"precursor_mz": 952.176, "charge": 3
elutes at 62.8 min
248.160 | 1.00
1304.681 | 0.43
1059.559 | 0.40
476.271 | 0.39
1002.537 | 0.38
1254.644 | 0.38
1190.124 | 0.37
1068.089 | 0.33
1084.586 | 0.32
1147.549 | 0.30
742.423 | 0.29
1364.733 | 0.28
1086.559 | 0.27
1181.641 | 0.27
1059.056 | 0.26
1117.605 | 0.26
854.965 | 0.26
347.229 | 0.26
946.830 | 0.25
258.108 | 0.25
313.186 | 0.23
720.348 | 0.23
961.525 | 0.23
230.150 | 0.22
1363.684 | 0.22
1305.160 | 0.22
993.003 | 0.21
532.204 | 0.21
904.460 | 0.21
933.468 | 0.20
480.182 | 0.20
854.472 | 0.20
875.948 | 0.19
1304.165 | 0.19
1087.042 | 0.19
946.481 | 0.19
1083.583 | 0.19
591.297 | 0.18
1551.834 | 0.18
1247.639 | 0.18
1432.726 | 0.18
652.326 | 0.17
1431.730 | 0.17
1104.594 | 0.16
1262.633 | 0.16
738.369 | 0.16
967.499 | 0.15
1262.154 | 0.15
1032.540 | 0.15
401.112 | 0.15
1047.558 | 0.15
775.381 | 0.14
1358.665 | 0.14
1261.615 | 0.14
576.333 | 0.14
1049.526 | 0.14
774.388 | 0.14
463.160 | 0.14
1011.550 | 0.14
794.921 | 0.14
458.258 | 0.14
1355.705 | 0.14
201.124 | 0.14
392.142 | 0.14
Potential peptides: {"KGFC(cam)QVNVVDRPGPPVGPVIFDEVTK": "probable, 90%"}
Modifications: carbamidomethylation on C4; Formula: C129H204N34O37S; Calculated monoisotopic mass: 2853.4847 Da; Bond coverage: 16 of 25; Protein: Titin (Ttn, A2ASS6); Organism: Mus musculus; Observed mass: 2853.506 Da
Peaks accounted for: 248.160 is y2, 347.229 is y3, 476.271 is y4, 591.297 is y5, 738.369 is y6, 1047.558 is y9, 1104.594 is y10, 1551.834 is y15, 854.472 is y16^2+, 961.525 is y18^2+, 1068.089 is y20^2+, 1117.605 is y21^2+, 1181.641 is y22^2+, 1363.684 is y25^2+, 720.348 is b6, 933.468 is b8, 1032.540 is b9, 1147.549 is b10, 652.326 is b11^2+, 875.948 is b16^2+, 904.460 is b17^2+, 1002.537 is b19^2+, 1059.056 is b20^2+, 1190.124 is b22^2+, 1254.644 is b23^2+, 1304.165 is b24^2+, 230.150 is y2-H2O, 458.258 is y4-H2O, 1059.559 is y20-NH3^2+, 946.481 is p-NH3^3+, 201.124 is int VT, 313.186 is int VNV, 392.142 is int FDE

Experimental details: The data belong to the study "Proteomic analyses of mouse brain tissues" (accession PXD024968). Organism of origin: Mus musculus. The protease here was trypsin. Measured on Q Exactive HF (HCD).